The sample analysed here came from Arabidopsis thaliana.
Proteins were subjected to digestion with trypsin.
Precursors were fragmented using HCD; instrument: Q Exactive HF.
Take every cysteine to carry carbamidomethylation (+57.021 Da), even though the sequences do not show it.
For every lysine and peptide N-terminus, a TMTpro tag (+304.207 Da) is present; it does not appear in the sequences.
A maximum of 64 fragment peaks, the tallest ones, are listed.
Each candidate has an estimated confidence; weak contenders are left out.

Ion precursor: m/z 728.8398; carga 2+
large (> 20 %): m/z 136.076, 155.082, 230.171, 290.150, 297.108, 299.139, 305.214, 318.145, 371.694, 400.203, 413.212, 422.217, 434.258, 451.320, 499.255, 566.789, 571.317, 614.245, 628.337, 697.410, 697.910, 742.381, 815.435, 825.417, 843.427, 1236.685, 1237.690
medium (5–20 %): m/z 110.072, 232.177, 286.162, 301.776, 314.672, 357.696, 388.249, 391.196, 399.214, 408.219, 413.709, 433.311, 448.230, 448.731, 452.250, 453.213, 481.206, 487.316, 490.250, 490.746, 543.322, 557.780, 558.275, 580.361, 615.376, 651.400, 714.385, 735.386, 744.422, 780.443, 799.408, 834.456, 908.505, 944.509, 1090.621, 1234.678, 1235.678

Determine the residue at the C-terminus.
D, that is, aspartate.

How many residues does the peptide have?
Length: 10 residues.

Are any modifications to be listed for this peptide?
Modifications to report: none.

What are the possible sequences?
#1 EHGNTPGYYD [0.99]

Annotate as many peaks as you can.
136.076 [Imm-Y]; 413.212 [b5-H2O²⁺]; 318.145 [int PGY]; 742.381 [b4]; 422.217 [b5²⁺]; 434.258 [b1]; 499.255 [b7²⁺]; 571.317 [b2]; 843.427 [b5]; 825.417 [b5-H2O]; 297.108 [y2]; 815.435 [a5]; 305.214 [intact tag]; 628.337 [b3]; 614.245 [y5]; 110.072 [Imm-H]; 543.322 [a2]; 490.746 [b7-NH3²⁺]; 490.250 [b7-H2O²⁺]; 714.385 [a4]; 413.709 [b5-NH3²⁺]; 481.206 [int PGYY]

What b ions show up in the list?
b1, b2, b3, b4, b5 and b7.

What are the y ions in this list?
y2 and y5.

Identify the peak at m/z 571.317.
That's b2 at m/z 571.317, in other words the first 2 residues (EH), charge 1+.